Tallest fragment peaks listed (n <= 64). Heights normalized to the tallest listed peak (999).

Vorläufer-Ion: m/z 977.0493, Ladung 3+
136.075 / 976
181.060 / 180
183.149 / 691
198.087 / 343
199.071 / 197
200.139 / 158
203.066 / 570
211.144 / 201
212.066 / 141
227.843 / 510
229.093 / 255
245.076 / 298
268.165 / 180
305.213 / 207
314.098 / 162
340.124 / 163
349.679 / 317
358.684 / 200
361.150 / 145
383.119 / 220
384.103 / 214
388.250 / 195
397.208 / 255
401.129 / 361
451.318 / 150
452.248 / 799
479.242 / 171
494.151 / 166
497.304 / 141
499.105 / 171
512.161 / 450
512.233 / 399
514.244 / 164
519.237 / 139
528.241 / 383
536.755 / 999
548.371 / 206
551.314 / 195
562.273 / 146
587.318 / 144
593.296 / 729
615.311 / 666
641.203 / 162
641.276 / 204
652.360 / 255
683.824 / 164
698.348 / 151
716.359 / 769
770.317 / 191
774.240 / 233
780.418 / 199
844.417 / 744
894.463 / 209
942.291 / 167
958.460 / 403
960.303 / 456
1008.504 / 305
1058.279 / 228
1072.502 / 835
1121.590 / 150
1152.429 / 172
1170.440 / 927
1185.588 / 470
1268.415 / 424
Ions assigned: 452.248 b1 +(tmtpro)-M(ox); 615.311 b2 +Y; 716.359 b3 +T; 844.417 b4 +Q; 958.460 b5 +N; 1072.502 b6 +N; 1185.588 b7 +I; 203.066 y2-H3PO4; 499.105 y4-H3PO4; 1058.279 y9-H3PO4; 1268.415 y11-H3PO4; 551.314 b2-CH4SO; 652.360 b3-CH4SO; 698.348 b3-H2O; 780.418 b4-CH4SO; 894.463 b5-CH4SO; 1008.504 b6-CH4SO; 1121.590 b7-CH4SO; 587.318 a2; 268.165 internal PIG; 397.208 internal PIGE; 512.233 internal PIGED; 641.276 internal PIGEDE; 136.075 immonium Y; 305.213 tag ion
Ranked matches:
#1 (tmtpro)-M(ox)YTQNNIQSYPIGEDEES(ph)ES(ph)D | confident, 98%
Mods: a TMTpro tag on the N-terminus, oxidation on M1, phosphorylation on S18 and phosphorylation on S20
Molecular formula: C109[13C]7H176N26[15N]2O54P2S
Mass error: +0.1 ppm
Intensity explained: 47%
Bond coverage: 7 of 20
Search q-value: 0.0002
Species: Homo sapiens

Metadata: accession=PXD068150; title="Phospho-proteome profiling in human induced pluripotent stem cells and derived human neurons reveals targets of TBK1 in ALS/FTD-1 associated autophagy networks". The sample analysed here came from Homo sapiens. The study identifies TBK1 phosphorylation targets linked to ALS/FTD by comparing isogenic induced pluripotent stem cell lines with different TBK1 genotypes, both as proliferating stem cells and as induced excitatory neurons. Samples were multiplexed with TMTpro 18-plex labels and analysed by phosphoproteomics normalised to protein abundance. Recorded for this sample: method: TMTpro 18-plex, Orbitrap HCD MS2. Protein digestion was performed with trypsin. Fragmentation was done with HCD.